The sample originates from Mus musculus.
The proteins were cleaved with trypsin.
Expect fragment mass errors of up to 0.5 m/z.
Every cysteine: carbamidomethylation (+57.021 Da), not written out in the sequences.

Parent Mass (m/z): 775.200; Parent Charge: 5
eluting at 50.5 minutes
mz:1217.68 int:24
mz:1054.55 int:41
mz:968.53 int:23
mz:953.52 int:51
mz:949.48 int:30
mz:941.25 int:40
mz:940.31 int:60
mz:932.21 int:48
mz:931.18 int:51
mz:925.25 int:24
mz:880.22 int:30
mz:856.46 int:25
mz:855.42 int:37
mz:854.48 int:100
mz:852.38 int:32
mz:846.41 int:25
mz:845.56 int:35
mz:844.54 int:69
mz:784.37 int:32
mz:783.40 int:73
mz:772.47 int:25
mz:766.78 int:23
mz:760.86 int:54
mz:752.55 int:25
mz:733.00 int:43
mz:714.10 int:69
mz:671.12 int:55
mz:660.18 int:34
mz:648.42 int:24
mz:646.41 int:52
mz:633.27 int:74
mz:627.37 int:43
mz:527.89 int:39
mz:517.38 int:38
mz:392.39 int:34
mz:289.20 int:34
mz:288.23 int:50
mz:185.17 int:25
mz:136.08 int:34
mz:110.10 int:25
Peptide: LVFNRVN(+0.98)GRRPLTTSPSLEGTQETYTVAHEENVR 0.70; LVFN(+0.98)RVNGRRPLTTSPSLEGTQETYTVAHEENVR 0.05
The peaks do not settle the modification site.
Fragment matches, taking the likeliest candidate:
mz:1217.68 int:24 [y10]
mz:1054.55 int:41 [y9]
mz:968.53 int:23 [?]
mz:953.52 int:51 [y8]
mz:949.48 int:30 [b17^2]
mz:941.25 int:40 [?]
mz:940.31 int:60 [b25^3 or b17-H2O^2]
mz:932.21 int:48 [?]
mz:931.18 int:51 [?]
mz:925.25 int:24 [?]
mz:880.22 int:30 [b24-H2O^3 or b24-NH3^3]
mz:856.46 int:25 [?]
mz:855.42 int:37 [y7+i]
mz:854.48 int:100 [y7]
mz:852.38 int:32 [b23^3]
mz:846.41 int:25 [?]
mz:845.56 int:35 [b7+i]
mz:844.54 int:69 [b7]
mz:784.37 int:32 [y6+i]
mz:783.40 int:73 [y6]
mz:772.47 int:25 [?]
mz:766.78 int:23 [b21^3]
mz:760.86 int:54 [?]
mz:752.55 int:25 [?]
mz:733.00 int:43 [b20^3]
mz:714.10 int:69 [b19^3]
mz:671.12 int:55 [b18^3]
mz:660.18 int:34 [?]
mz:648.42 int:24 [?]
mz:646.41 int:52 [y5]
mz:633.27 int:74 [b17^3]
mz:627.37 int:43 [?]
mz:527.89 int:39 [y9^2]
mz:517.38 int:38 [y4]
mz:392.39 int:34 [y6^2]
mz:289.20 int:34 [?]
mz:288.23 int:50 [?]
mz:185.17 int:25 [a2]
mz:136.08 int:34 [immonium Y]
mz:110.10 int:25 [immonium H]